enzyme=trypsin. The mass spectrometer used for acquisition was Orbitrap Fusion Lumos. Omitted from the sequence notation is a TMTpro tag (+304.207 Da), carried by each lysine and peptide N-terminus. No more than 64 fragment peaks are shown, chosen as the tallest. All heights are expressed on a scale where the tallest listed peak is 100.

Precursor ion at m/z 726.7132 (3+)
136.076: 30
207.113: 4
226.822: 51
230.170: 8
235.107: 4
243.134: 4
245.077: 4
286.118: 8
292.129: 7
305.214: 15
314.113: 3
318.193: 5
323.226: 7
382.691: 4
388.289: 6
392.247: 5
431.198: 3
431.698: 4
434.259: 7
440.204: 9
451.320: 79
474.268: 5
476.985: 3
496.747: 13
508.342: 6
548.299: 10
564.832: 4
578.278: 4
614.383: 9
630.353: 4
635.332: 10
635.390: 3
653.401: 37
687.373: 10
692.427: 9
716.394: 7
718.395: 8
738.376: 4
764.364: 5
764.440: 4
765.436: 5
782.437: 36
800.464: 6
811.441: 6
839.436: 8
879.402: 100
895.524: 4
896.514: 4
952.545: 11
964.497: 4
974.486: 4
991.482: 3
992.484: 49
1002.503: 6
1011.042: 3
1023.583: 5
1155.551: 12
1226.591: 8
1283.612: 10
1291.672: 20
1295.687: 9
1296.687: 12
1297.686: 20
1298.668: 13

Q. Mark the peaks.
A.
mz,ion
136.076,imm. Y
207.113,internal-YA-CO
235.107,internal-YA
243.134,internal-IE
245.077,internal-ED
292.129,internal-YAG
305.214,intact tag
434.259,b1
451.320,y1
548.299,b2
635.332,b3
653.401,y2
782.437,y3
879.402,b5
895.524,y4
952.545,y5
964.497,a6
974.486,b6-H2O
992.484,b6
1023.583,y6
1155.551,b7
1226.591,b8
1283.612,b9

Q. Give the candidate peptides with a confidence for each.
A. ENSEDIYAGIEW(ox)K
Confidence: 90%
Other contenders: none

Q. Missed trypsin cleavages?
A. No missed sites.

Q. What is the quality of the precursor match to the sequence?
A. The calculated m/z comes out at 726.7119, for an error of +1.8 ppm.